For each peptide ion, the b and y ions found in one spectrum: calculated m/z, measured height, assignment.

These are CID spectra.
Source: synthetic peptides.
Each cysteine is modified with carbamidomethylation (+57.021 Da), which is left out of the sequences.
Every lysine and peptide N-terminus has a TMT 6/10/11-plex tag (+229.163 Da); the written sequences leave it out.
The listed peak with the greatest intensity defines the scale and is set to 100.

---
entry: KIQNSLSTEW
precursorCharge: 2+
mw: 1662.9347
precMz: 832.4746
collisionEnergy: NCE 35
MZ: [515.326, 571.869, 587.428, 615.385, 635.304, 665.908, 700.512, 722.336, 730.430, 942.614, 1029.646, 1142.730, 1229.762, 1330.809]
I: [18, 26, 7, 26, 6, 11, 5, 15, 100, 4, 4, 7, 4, 2]
label: ["b5 2+", "b6 2+", "b1", "b7 2+", "y5", "b8 2+", "b2", "y6", "b9 2+", "b4", "b5", "b6", "b7", "b8"]

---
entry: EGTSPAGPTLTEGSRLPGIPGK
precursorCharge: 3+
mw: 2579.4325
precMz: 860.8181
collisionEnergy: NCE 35
MZ: [359.213, 376.276, 416.234, 433.297, 517.282, 530.350, 533.850, 577.366, 604.314, 605.877, 643.434, 670.398, 700.456, 701.367, 720.922, 772.404, 777.464, 797.508, 827.988, 829.425, 835.931, 876.514, 892.473, 905.025, 910.592, 926.478, 940.544, 969.510, 989.070, 1026.052, 1027.526, 1032.586, 1066.693, 1074.578, 1083.110, 1103.089, 1111.621, 1140.610, 1210.747, 1241.657, 1339.790, 1370.700, 1440.837]
I: [15, 22, 7, 5, 14, 100, 3, 3, 32, 66, 5, 3, 7, 3, 5, 20, 3, 66, 14, 27, 42, 17, 25, 29, 17, 5, 7, 10, 80, 76, 15, 37, 3, 7, 14, 12, 54, 7, 10, 7, 2, 24, 3]
label: ["b1", "y1", "b2", "y2", "b3", "y3", "y8 2+", "y9 2+", "b4", "y10 2+", "y4", "y11 2+", "y5", "b5", "y12 2+", "b6", "y13 2+", "y6", "y14 2+", "b7", "b15 2+", "y15 2+", "b16 2+", "y16 2+", "y7", "b8", "y17 2+", "b18 2+", "y18 2+", "b19 2+", "b9", "y19 2+", "y8", "b20 2+", "y20 2+", "b21 2+", "y21 2+", "b10", "y10", "b11", "y11", "b12", "y12"]

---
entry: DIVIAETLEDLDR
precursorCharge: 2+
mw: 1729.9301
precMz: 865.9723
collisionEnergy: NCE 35
MZ: [290.146, 345.197, 403.230, 431.219, 458.281, 518.257, 531.259, 557.350, 587.801, 637.335, 647.299, 670.434, 741.471, 760.384, 861.431, 870.513, 971.561, 990.474, 1061.511, 1084.645, 1174.595, 1213.688, 1273.663, 1328.715, 1386.747, 1441.799, 1556.826]
I: [1, 71, 58, 2, 62, 30, 2, 100, 1, 3, 8, 77, 50, 10, 2, 22, 21, 23, 75, 7, 72, 26, 55, 59, 34, 6, 48]
label: ["y2", "b1", "y3", "y7 2+", "b2", "y4", "y9 2+", "b3", "y10 2+", "y11 2+", "y5", "b4", "b5", "y6", "y7", "b6", "b7", "y8", "y9", "b8", "y10", "b9", "y11", "b10", "y12", "b11", "b12"]

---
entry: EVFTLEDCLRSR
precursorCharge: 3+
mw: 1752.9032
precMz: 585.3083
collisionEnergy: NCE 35
MZ: [175.119, 262.151, 266.172, 346.187, 359.213, 403.701, 418.252, 458.281, 468.222, 524.764, 531.336, 575.288, 605.350, 648.822, 691.367, 698.356, 706.397, 746.887, 790.403, 806.394, 819.481, 948.524, 1063.551]
I: [2, 6, 2, 100, 7, 41, 1, 12, 2, 2, 3, 3, 13, 4, 5, 8, 21, 10, 21, 2, 9, 17, 24]
label: ["y1", "y2", "y4 2+", "y5 2+", "b1", "y6 2+", "y3", "b2", "y7 2+", "y8 2+", "y4", "y9 2+", "b3", "y10 2+", "y5", "y11 2+", "b4", "b10 2+", "b11 2+", "y6", "b5", "b6", "b7"]

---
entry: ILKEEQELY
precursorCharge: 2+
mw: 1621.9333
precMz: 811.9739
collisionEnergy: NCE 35
MZ: [343.254, 456.338, 471.823, 536.344, 600.374, 664.895, 721.437, 942.639, 1071.681, 1167.609, 1199.740, 1280.694, 1328.783]
I: [5, 3, 8, 17, 25, 89, 100, 3, 5, 5, 2, 8, 2]
label: ["b1", "b2", "b4 2+", "b5 2+", "b6 2+", "b7 2+", "b8 2+", "b4", "b5", "y7", "b6", "y8", "b7"]

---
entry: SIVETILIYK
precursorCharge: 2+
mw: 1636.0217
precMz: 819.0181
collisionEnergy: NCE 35
MZ: [317.202, 376.276, 430.286, 490.323, 529.355, 539.339, 554.844, 604.379, 652.423, 658.397, 660.921, 759.445, 765.507, 872.529, 878.591, 979.639, 985.613, 1098.697, 1108.682, 1207.750, 1261.760, 1320.834]
I: [17, 52, 32, 20, 32, 100, 1, 3, 68, 52, 2, 100, 82, 57, 26, 41, 86, 53, 43, 31, 20, 16]
label: ["b1", "y1", "b2", "y6 2+", "b3", "y2", "y7 2+", "y8 2+", "y3", "b4", "y9 2+", "b5", "y4", "b6", "y5", "y6", "b7", "b8", "y7", "y8", "b9", "y9"]

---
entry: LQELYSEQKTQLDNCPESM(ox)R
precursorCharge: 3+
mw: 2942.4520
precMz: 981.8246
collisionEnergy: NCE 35
MZ: [600.355, 713.440, 789.451, 839.974, 876.503, 904.004, 909.355, 960.546, 963.535, 1018.059, 1075.081, 1092.578, 1155.096, 1172.559, 1268.144, 1301.110]
I: [2, 1, 2, 1, 1, 2, 5, 100, 1, 11, 2, 1, 3, 1, 3, 1]
label: ["b3", "b4", "b9 2+", "b10 2+", "b5", "b11 2+", "y7", "b12 2+", "b6", "b13 2+", "b14 2+", "b7", "b15 2+", "y17 2+", "b17 2+", "y19 2+"]

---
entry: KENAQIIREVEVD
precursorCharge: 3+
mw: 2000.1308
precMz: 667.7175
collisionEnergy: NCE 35
MZ: [233.113, 294.218, 358.739, 415.760, 451.279, 515.308, 550.801, 571.850, 586.320, 587.428, 590.267, 628.392, 643.341, 706.443, 716.471, 746.368, 770.964, 820.498, 859.452, 885.020, 934.554, 972.536, 1029.609, 1100.595, 1171.632, 1285.675]
I: [1, 1, 7, 8, 3, 23, 2, 13, 2, 2, 100, 6, 1, 2, 1, 3, 7, 8, 4, 39, 4, 7, 1, 2, 2, 2]
label: ["y2", "b1 2+", "b2 2+", "b3 2+", "b4 2+", "b5 2+", "y9 2+", "b6 2+", "y10 2+", "b1", "y5", "b7 2+", "y11 2+", "b8 2+", "b2", "y6", "b9 2+", "b10 2+", "y7", "b11 2+", "b12 2+", "y8", "b5", "y9", "y10", "y11"]

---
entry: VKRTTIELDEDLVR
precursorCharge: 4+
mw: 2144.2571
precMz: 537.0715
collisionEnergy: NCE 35
MZ: [175.119, 274.187, 281.537, 315.220, 343.752, 348.903, 386.597, 387.271, 430.230, 467.306, 502.298, 505.648, 522.850, 548.663, 551.293, 579.392, 587.005, 601.817, 606.349, 624.700, 631.341, 643.913, 657.722, 686.497, 700.456, 730.391, 746.368, 757.969, 822.490, 859.452, 880.004, 936.546, 988.495]
I: [7, 3, 1, 1, 3, 3, 2, 34, 43, 6, 13, 100, 2, 12, 1, 2, 59, 2, 2, 15, 21, 17, 5, 1, 5, 1, 13, 12, 2, 9, 32, 12, 2]
label: ["y1", "y2", "b3 3+", "b4 3+", "b2 2+", "b5 3+", "b6 3+", "y3", "y7 2+", "b8 3+", "y4", "b9 3+", "b5 2+", "b10 3+", "y9 2+", "b6 2+", "b11 3+", "y10 2+", "y13 3+", "b12 3+", "y5", "b7 2+", "b13 3+", "b2", "b8 2+", "y12 2+", "y6", "b9 2+", "b10 2+", "y7", "b11 2+", "b12 2+", "y8"]

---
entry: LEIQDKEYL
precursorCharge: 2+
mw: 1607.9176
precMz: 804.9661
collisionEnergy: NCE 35
MZ: [343.254, 448.750, 472.297, 585.381, 593.366, 657.887, 713.440, 739.419, 781.466, 828.466, 896.493, 1024.551, 1137.635, 1266.678]
I: [16, 1, 37, 15, 21, 92, 17, 76, 100, 94, 15, 18, 27, 22]
label: ["b1", "y5 2+", "b2", "b3", "b6 2+", "b7 2+", "b4", "b8 2+", "y4", "b5", "y5", "y6", "y7", "y8"]

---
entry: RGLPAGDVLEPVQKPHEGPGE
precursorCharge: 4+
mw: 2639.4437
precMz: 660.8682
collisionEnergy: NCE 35
MZ: [278.692, 302.135, 313.132, 327.218, 359.156, 360.528, 362.737, 386.271, 391.248, 448.761, 468.588, 488.199, 498.295, 540.288, 554.837, 556.377, 604.317, 619.359, 620.662, 625.258, 640.387, 667.885, 672.738, 702.378, 717.419, 718.425, 722.310, 724.467, 752.401, 761.439, 766.899, 780.446, 781.488, 812.797, 823.441, 872.975, 896.515, 930.489, 958.999, 960.078, 994.518, 995.584, 1043.044, 1079.568, 1108.668, 1207.627, 1237.710, 1403.748]
I: [1, 9, 2, 1, 7, 1, 2, 1, 2, 77, 2, 6, 21, 5, 25, 3, 5, 94, 47, 6, 100, 5, 2, 40, 8, 38, 45, 3, 4, 35, 11, 20, 11, 1, 11, 20, 6, 1, 2, 9, 1, 6, 2, 3, 4, 1, 9, 1]
label: ["b3 2+", "y3", "y6 2+", "b4 2+", "y4", "y8 3+", "b5 2+", "b1", "b6 2+", "b7 2+", "y11 3+", "y5", "b8 2+", "y8 2+", "b9 2+", "b3", "y9 2+", "b10 2+", "y15 3+", "y6", "b14 3+", "b11 2+", "b15 3+", "y11 2+", "b12 2+", "b16 3+", "y7", "b5", "y20 3+", "b17 3+", "y12 2+", "b18 3+", "b6", "b19 3+", "y13 2+", "y14 2+", "b7", "y15 2+", "y16 2+", "b14 2+", "y17 2+", "b8", "y18 2+", "y8", "b9", "y9", "b10", "y11"]